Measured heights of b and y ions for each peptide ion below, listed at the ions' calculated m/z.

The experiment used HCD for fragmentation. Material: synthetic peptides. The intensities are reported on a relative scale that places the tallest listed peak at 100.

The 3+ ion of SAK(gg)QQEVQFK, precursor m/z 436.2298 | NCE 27
147.113 / 33 [y1], 159.076 / 47 [b2], 201.111 / 10 [b3^2], 265.140 / 37 [b4^2]
294.181 / 48 [y2], 401.214 / 42 [b3], 422.240 / 46 [y3], 521.308 / 100 [y4]
529.273 / 30 [b4], 574.807 / 38 [y8^2], 650.351 / 81 [y5], 778.409 / 24 [y6]

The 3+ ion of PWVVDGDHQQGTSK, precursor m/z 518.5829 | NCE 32
147.113 / 19 [y1], 234.145 / 21 [y2], 284.139 / 100 [b2], 335.193 / 6 [y3]
383.208 / 25 [b3], 392.214 / 16 [y4], 393.199 / 27 [y7^2], 450.712 / 4 [y8^2]
453.709 / 1 [b8^2], 479.223 / 44 [y9^2], 482.276 / 2 [b4], 517.738 / 4 [b9^2]
520.273 / 14 [y5], 536.736 / 50 [y10^2], 586.271 / 84 [y11^2], 597.303 / 6 [b5]
635.805 / 98 [y12^2], 648.331 / 18 [y6], 728.844 / 43 [y13^2], 769.352 / 7 [b7]
785.390 / 22 [y7], 900.417 / 5 [y8], 906.410 / 2 [b8], 957.438 / 21 [y9]
1072.465 / 48 [y10], 1171.534 / 32 [y11], 1270.602 / 4 [y12]

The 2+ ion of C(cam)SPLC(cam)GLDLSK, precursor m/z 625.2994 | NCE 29
147.113 / 4 [y1], 234.145 / 8 [y2], 248.070 / 35 [b2], 345.123 / 4 [b3]
347.229 / 8 [y3], 396.700 / 1 [y7^2], 453.242 / 1 [y8^2], 458.207 / 3 [b4]
462.256 / 7 [y4], 501.768 / 100 [y9^2], 545.284 / 8 [y10^2], 575.340 / 2 [y5]
632.361 / 20 [y6], 792.392 / 41 [y7], 905.476 / 16 [y8], 1002.529 / 95 [y9]
1089.561 / 4 [y10]

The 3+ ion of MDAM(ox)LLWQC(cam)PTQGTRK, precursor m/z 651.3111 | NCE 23
147.113 / 1 [y1], 247.075 / 31 [b2], 318.112 / 14 [b3], 394.225 / 11 [y7^2]
461.283 / 5 [y4], 465.147 / 14 [b4], 474.240 / 11 [y8^2], 538.269 / 19 [y9^2]
578.231 / 11 [b5], 589.342 / 3 [y5], 631.309 / 100 [y10^2], 687.851 / 73 [y11^2]
691.315 / 18 [b6], 744.393 / 63 [y12^2], 787.442 / 21 [y7], 817.911 / 30 [y13^2]
853.429 / 83 [y14^2], 877.395 / 4 [b7], 910.943 / 92 [y15^2], 947.473 / 8 [y8]
1005.453 / 5 [b8], 1075.531 / 3 [y9], 1261.611 / 4 [y10]

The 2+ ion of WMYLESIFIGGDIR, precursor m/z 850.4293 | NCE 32
175.119 / 14 [y1], 288.203 / 92 [y2], 318.127 / 71 [b2], 460.251 / 4 [y4]
481.190 / 37 [b3], 517.273 / 48 [y5], 594.274 / 4 [b4], 630.357 / 28 [y6]
723.317 / 3 [b5], 777.425 / 86 [y7], 810.349 / 3 [b6], 890.509 / 30 [y8]
977.541 / 100 [y9], 1106.584 / 80 [y10], 1219.668 / 55 [y11], 1382.731 / 60 [y12]
1513.772 / 4 [y13]

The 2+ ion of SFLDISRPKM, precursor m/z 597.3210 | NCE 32
150.058 / 2 [y1], 235.108 / 57 [b2], 348.192 / 6 [b3], 366.215 / 3 [y6^2]
375.206 / 8 [y3], 423.729 / 3 [y7^2], 463.219 / 12 [b4], 480.271 / 17 [y8^2]
531.307 / 7 [y4], 553.805 / 4 [y9^2], 618.339 / 44 [y5], 731.423 / 41 [y6]
819.436 / 5 [b7], 846.450 / 100 [y7], 959.534 / 70 [y8]

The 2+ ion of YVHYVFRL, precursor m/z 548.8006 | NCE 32
132.102 / 2 [y1], 263.139 / 4 [b2], 288.203 / 2 [y2], 400.198 / 27 [b3]
417.735 / 100 [y6^2], 435.271 / 7 [y3], 467.269 / 7 [y7^2], 483.253 / 1 [b7^2]
534.340 / 33 [y4], 563.261 / 3 [b4], 662.330 / 1 [b5], 697.403 / 81 [y5]
834.462 / 43 [y6], 933.531 / 2 [y7]